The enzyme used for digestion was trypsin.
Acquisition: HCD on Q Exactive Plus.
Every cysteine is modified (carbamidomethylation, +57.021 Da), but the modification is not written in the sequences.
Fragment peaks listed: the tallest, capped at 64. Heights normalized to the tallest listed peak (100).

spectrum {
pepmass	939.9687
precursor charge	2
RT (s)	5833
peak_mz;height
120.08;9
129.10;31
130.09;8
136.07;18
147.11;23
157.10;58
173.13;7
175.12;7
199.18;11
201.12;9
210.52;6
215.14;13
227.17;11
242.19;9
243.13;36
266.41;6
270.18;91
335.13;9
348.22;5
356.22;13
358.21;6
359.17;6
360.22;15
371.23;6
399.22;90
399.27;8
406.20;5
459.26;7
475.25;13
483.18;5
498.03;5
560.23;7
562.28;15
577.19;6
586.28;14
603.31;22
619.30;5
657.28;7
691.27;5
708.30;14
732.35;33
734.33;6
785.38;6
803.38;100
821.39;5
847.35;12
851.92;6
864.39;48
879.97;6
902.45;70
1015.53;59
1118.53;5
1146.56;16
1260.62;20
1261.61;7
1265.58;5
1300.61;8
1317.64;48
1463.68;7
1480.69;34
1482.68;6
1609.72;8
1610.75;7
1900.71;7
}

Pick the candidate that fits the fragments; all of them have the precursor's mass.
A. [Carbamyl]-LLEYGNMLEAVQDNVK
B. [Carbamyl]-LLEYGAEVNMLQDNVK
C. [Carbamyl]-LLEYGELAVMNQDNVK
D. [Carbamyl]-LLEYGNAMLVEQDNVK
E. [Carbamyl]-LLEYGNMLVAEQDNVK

E

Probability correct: 85%
Fragment annotation: y1 (147.11) | y3 (360.22) | y4 (475.25) | y5 (603.31) | y6 (732.35) | y7 (803.38) | y8 (902.45) | y9 (1015.53) | y10 (1146.56) | y11 (1260.62) | y12 (1317.64) | y13 (1480.69) | y14 (1609.72) | b1 (157.10) | b2 (270.18) | b3 (399.22) | b4 (562.28) | b5 (619.30) | b7 (864.39) | y1-NH3 (130.09) | y5-NH3 (586.28) | y7-H2O (785.38) | y12-NH3 (1300.61) | y13-NH3 (1463.68) | b7-NH3 (847.35) | a1 (129.10) | a2 (242.19) | a3 (371.23) | LE-CO internal (215.14) | LE internal (243.13) | YGN internal (335.13) | NML internal (359.17) | LEY internal (406.20) | imm Y (136.07)